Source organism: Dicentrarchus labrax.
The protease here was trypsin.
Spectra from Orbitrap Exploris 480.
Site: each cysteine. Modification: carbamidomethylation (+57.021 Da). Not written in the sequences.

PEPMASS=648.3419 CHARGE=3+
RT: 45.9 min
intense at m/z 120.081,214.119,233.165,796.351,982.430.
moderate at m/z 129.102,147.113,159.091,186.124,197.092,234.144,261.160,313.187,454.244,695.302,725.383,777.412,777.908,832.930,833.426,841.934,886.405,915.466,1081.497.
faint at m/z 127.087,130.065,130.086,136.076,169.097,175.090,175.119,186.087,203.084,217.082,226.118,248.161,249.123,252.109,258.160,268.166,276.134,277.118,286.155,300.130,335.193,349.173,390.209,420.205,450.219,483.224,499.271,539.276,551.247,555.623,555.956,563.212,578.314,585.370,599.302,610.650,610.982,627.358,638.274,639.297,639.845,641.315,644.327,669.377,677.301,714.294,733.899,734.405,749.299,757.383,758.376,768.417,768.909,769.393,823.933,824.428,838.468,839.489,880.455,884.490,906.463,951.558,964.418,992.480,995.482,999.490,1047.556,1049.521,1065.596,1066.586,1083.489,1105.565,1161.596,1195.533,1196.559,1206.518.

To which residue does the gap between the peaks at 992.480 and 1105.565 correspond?
Delta = 113.085; match: leucine or isoleucine (L/I) (residue mass 113.084).

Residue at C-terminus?
K = lysine.

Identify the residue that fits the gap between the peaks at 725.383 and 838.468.
A difference of 113.085 is observed; it matches leucine or isoleucine (L/I), residue mass 113.084.

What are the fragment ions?
120.081 (immonium F) | 129.102 (y1-H2O) | 130.086 (y1-NH3) | 147.113 (y1) | 233.165 (a2) | 248.161 (y2) | 261.160 (b2) | 335.193 (y3) | 450.219 (y4) | 578.314 (y5) | 610.650 (y16+++) | 669.377 (y12++) | 725.383 (y6) | 733.899 (y13++) | 734.405 (y13++ isotope) | 777.412 (y14++) | 777.908 (y14++ isotope) | 832.930 (y15-H2O++) | 833.426 (y15-NH3++) | 838.468 (y7) | 841.934 (y15++) | 906.463 (y16-H2O++) | 915.466 (y16++) | 951.558 (y8) | 992.480 (b9) | 1065.596 (y9) | 1105.565 (b10)

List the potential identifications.
LFQ[Deamidated]SESGKNLLFKDSTK (99%)